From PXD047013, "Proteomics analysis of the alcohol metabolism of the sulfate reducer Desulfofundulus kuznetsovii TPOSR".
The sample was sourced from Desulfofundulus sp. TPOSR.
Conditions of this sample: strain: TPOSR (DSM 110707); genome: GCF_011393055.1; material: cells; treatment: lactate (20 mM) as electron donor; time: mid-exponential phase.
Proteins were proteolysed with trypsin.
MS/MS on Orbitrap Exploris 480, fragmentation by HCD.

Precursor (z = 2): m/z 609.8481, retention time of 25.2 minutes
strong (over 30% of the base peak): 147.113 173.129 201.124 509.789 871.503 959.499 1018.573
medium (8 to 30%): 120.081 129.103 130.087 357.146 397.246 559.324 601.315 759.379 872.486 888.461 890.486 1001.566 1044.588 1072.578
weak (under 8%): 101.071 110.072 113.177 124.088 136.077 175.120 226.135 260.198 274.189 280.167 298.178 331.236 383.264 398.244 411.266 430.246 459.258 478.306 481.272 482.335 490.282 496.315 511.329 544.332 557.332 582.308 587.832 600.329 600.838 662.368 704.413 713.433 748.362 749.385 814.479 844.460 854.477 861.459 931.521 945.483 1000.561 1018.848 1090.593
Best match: TVFGTRPEAIK
ID confidence: 99%
Could also be: -
PTMs: none
Molecular formula: C55H91N15O16
Calculated mass: 1217.6768 Da
Matched intensity: 72%
Bond coverage: 9 of 10
Peaks accounted for: immonium F at 120.081 | y1-H2O+ at 129.103 | y1-NH3+ at 130.087 | y1+ at 147.113 | a2+ at 173.129 | b2+ at 201.124 | y2+ at 260.198 | y3+ at 331.236 | y9++ at 509.789 | y5+ at 557.332 | y10++ at 559.324 | prec-H2O++ at 600.838 | b6+ at 662.368 | y6+ at 713.433 | y7+ at 814.479 | y8-NH3+ at 854.477 | y8+ at 871.503 | b8+ at 888.461 | b9+ at 959.499 | y9-H2O+ at 1000.561 | y9+ at 1018.573 | a10+ at 1044.588 | b10+ at 1072.578